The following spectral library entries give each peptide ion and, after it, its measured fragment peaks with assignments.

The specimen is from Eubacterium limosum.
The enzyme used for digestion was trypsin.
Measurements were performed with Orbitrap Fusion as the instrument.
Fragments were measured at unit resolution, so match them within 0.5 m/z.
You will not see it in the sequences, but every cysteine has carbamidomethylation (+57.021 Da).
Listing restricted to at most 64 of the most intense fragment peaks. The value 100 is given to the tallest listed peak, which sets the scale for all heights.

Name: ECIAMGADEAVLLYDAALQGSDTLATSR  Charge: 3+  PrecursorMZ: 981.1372
363.13 27 y3
434.19 22 y4
439.25 12
456.14 24 b4-H2O
457.15 11
662.32 29 b6
733.33 12 b7
775.31 13
850.27 15 y8
881.81 14
885.01 16
888.38 40 b17-H2O(2+)
889.54 15
897.64 26 b17(2+)
899.73 11
907.39 100 y9
908.50 43 y9+i
918.45 12
925.17 12
944.51 14
947.48 20 y18(2+)
953.64 14
961.30 35
963.08 19
964.13 28
969.68 16
1035.50 35 y10
1043.42 14
1046.74 53 b20(2+)
1058.45 24
1076.74 14
1096.76 16
1099.40 14
1105.31 17 y21(2+)
1147.41 34 b11 or b22(2+)
1148.42 48 y11
1153.42 14
1157.43 11
1160.21 28 y23-H2O(2+)
1160.96 25
1169.23 38 y23(2+)
1189.95 14
1209.03 11
1220.69 21
1226.21 27
1232.61 16
1233.74 18
1234.55 14
1245.38 54
1246.23 50
1247.12 21
1252.61 16
1254.59 47 b24(2+)
1261.37 20
1290.44 86 y13 or b25(2+)
1318.41 35
1341.19 38
1342.12 12
1373.71 13 b13
1374.79 39
1375.76 30
1384.68 16
1405.76 18 y14
1537.60 19
Chance of being right: 0.99

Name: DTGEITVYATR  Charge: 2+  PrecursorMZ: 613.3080
217.11 7 b2
274.10 6 b3
276.13 11 y2
347.26 21 y3
385.08 7 b4-H2O
403.18 15 b4
448.63 7
454.62 6
458.10 6
467.12 6
480.17 7
488.39 5
505.81 5
510.29 46 y4
511.19 15 y4+i
516.16 21 b5
519.61 5
544.53 10
549.13 7
555.28 10
560.11 16
560.99 9
564.29 13
572.19 9
572.79 10
573.41 5
577.33 51
578.13 76
578.84 9
579.55 5
582.83 5
595.35 32
598.04 5
602.13 15
604.11 100 parent-H2O(2+)
604.89 51
605.60 18
607.84 12
609.33 10 y5
681.26 8
683.18 9
683.93 7
698.41 12 b7-H2O
699.28 12
704.32 5
710.27 53 y6
711.32 17 y6+i
716.38 22 b7
738.90 6
740.21 5
761.94 6
796.13 6
805.08 5
823.41 32 y7
824.44 24
851.88 7
867.73 7
879.34 15 b8
915.95 6
920.70 6
950.65 10
1009.63 10 y9
1010.33 9
1051.52 8 b10
Chance of being right: 0.99

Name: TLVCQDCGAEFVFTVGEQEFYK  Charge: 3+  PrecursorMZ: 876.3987
310.20 4 y2
457.23 6 y3
568.20 3 y4-H2O
586.25 11 y4
587.23 3 y4+i
624.40 5 y10(2+)
641.41 6 b11(2+)
691.02 19 b12(2+)
691.92 3
714.40 5 y5
754.35 3
755.49 2
764.45 9 b13(2+)
791.39 2
799.25 3
806.00 23 b14-H2O(2+)
807.05 4
815.01 10 b14(2+)
815.89 3
843.35 16 y6
844.43 6 y6+i
846.59 2
855.56 100 b15-H2O(2+)
856.47 30
864.47 5 b15(2+)
882.34 2 y7-H2O
883.44 2
893.15 6
900.40 52 y7
901.35 24 y7+i
902.39 5
957.54 2 b17(2+)
999.41 7 y8
1000.44 3 y8+i
1005.38 2 b9
1076.92 2
1086.10 12 b19(2+)
1087.01 5
1100.45 6 y9
1101.47 5 y9+i
1102.48 2
1134.39 8 b10
1135.42 3 b10+i
1148.58 2
1150.70 2
1159.62 10 b20(2+)
1160.52 4
1231.79 2
1232.62 4
1241.23 12 b21(2+)
1242.10 6
1247.49 8 y10
1248.49 5 y10+i
1281.39 5 b11
1282.45 3 b11+i
1380.46 11 b12
1381.44 6 b12+i
1382.48 4
1527.53 5 b13
1528.53 3 b13+i
1529.52 2
1727.69 5 b15
1728.72 5 b15+i
1729.71 2
Chance of being right: 0.99